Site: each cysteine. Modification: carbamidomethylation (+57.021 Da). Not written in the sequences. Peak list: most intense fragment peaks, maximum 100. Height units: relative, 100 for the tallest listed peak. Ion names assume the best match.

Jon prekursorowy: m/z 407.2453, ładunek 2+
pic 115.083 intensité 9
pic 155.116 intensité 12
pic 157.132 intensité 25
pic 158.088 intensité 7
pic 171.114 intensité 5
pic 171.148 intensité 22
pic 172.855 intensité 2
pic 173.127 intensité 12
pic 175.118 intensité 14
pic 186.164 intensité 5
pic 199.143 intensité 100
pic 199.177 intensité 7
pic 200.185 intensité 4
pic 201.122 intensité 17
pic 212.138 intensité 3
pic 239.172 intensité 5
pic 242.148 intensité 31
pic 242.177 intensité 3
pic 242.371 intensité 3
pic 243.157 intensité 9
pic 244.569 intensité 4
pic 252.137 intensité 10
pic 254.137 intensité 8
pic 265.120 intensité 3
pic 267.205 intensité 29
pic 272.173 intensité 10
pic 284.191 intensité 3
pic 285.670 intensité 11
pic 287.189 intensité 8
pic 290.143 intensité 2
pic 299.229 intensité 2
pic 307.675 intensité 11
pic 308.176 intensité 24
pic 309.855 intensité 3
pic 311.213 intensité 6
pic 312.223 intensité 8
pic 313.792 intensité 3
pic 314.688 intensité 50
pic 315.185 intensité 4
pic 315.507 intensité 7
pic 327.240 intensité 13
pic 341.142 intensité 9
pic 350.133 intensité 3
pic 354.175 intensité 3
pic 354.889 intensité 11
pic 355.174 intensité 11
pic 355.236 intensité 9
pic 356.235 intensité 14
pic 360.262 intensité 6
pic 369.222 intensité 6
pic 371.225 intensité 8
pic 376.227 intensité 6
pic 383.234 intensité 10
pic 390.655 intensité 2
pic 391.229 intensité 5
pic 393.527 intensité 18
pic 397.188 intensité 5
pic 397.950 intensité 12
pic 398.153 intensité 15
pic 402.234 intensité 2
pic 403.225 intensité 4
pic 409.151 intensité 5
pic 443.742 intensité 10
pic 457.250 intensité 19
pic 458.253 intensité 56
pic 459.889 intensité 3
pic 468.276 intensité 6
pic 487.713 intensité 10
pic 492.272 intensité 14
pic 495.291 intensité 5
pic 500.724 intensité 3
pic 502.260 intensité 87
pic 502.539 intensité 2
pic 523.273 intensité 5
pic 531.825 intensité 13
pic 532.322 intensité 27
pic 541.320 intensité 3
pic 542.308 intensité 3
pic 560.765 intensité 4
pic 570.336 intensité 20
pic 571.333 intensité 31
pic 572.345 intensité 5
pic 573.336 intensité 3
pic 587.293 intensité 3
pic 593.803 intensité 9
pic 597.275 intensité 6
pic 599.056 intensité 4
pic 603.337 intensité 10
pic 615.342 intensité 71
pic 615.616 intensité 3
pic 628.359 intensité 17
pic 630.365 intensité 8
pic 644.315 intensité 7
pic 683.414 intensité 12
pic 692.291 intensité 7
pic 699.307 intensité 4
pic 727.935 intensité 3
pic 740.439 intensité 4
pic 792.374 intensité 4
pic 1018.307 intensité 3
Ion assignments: 175.118 -> y1 +R | 502.260 -> y4 +PTE | 615.342 -> y5 +I | 308.176 -> y5++ | 199.143 -> b2 +VV | 312.223 -> b3 +I | 171.148 -> a2
Assignment: VVIPTER
P(correct): 45%
Runners-up: VVLETPR (confidence 10%)
The evidence is split between these peptides.
Likely also present: AGLLGQPR/2 at m/z 406.24, with 242.148 -> b3 | 457.250 -> y4 | 570.336 -> y5 | 683.414 -> y6 | 740.439 -> y7

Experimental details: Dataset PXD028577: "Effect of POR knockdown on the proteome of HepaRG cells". Organism of origin: Homo sapiens. Conditions of this sample: strain: HepaRG; material: differentiated HepaRG cells. The protease used was trypsin. Analysis was carried out on 6550 iFunnel Q-TOF LC/MS.